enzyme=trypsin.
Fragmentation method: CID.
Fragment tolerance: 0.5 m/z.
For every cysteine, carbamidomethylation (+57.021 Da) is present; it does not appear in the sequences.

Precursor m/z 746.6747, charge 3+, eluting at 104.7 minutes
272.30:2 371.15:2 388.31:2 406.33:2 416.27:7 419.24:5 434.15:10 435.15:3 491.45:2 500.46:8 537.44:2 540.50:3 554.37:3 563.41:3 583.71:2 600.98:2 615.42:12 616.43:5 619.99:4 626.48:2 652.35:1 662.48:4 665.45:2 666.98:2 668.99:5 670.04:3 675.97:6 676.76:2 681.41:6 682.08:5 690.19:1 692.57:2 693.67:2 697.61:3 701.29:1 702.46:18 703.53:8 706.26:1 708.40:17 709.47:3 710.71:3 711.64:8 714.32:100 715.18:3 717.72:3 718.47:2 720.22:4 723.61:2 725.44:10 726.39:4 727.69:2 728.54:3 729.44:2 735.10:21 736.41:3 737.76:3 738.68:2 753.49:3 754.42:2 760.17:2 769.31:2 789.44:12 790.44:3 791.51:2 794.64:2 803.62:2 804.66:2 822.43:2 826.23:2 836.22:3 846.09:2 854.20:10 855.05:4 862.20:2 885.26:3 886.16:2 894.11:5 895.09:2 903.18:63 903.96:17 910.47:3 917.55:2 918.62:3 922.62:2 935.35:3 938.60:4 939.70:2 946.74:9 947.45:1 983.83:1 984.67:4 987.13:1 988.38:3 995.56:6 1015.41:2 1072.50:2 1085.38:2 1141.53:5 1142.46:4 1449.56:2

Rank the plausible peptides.
- TFGGAPGFS[Phospho]LGS[Phospho]PLSSPVFPR | 0.98

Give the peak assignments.
272.30 (y2) | 419.24 (y3) | 615.42 (y5) | 702.46 (y6) | 789.44 (y7) | 583.71 (y10^2) | 903.18 (y16^2) | 938.60 (y17^2) | 995.56 (y19^2) | 434.15 (b5) | 735.10 (b8) | 1449.56 (b14) | 725.44 (b14^2) | 910.47 (b18^2) | 563.41 (y11-98^2) | 946.74 (y19-98^2) | 416.27 (b5-18) | 917.55 (b10-98) | 1141.53 (b12-98) | 854.20 (y16-98^2 or y15^2) | 714.32 (parent-98^3) | 435.15 (b5 iso1) | 616.43 (y5 iso1) | 790.44 (y7 iso1) | 1142.46 (b12-98 iso1)

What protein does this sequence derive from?
Desmin (Des, P31001), residues 17 to 37.